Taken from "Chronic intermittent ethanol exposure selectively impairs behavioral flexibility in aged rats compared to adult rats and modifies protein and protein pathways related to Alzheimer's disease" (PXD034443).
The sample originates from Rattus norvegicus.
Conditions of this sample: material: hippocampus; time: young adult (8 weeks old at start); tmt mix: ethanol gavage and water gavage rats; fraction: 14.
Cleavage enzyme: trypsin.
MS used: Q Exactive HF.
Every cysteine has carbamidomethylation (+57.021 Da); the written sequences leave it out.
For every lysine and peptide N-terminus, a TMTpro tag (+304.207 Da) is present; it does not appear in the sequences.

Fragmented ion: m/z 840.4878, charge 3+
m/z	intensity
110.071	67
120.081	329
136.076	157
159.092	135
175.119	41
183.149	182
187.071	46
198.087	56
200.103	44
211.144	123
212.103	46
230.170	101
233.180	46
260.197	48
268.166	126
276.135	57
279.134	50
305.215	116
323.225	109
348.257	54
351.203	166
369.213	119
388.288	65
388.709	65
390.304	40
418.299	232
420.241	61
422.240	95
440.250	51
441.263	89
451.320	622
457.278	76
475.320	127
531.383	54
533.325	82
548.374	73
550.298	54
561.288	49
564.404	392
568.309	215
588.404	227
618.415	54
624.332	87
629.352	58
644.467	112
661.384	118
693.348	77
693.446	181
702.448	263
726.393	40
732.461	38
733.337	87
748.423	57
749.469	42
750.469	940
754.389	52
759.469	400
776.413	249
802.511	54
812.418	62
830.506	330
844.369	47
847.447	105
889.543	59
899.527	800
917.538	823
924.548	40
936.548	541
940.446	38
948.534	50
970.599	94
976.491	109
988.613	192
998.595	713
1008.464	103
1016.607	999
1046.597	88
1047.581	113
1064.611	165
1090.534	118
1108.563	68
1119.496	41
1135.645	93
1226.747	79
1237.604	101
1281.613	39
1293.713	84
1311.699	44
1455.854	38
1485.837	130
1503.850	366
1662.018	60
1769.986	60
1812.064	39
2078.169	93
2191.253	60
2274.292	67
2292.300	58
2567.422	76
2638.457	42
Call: LGLNGASVPLGTAQWGELK
Reliability: 0.99
Modifications: only the fixed ones
Molecular formula: C102[13C]14H189N25[15N]4O32
Theoretical neutral mass: 2518.4405 Da
Precursor mass error: +0.4 ppm
Explained intensity: 69%
Backbone bonds with an ion: 16 of 18
Taxon: Rattus norvegicus
Order not shown by the fragments: P9-L10, G11-T12
Explained peaks: W immonium 159.092, int. PL-CO 183.149, int. GE 187.071, int. AQ 200.103, int. PL 211.144, int. PLG 268.166, tag ion 305.215, int. PLGT 369.213, a1 390.304, b1 418.299, int. PLGTA 440.250, y1 451.320, b2 475.320, y2 564.404, int. PLGTAQ 568.309, b3 588.404, y3 693.446, b4 702.448, y4-H2O 732.461, y4 750.469, b5 759.469, a6 802.511, b6 830.506, a7 889.543, b7-H2O 899.527, b7 917.538, y5 936.548, a8 988.613, b8-H2O 998.595, b8 1016.607, y6-H2O 1046.597, y6-NH3 1047.581, y6 1064.611, y7 1135.645, b10 1226.747, y9 1293.713, b13 1455.854, y11-H2O 1485.837, y11 1503.850, b15 1769.986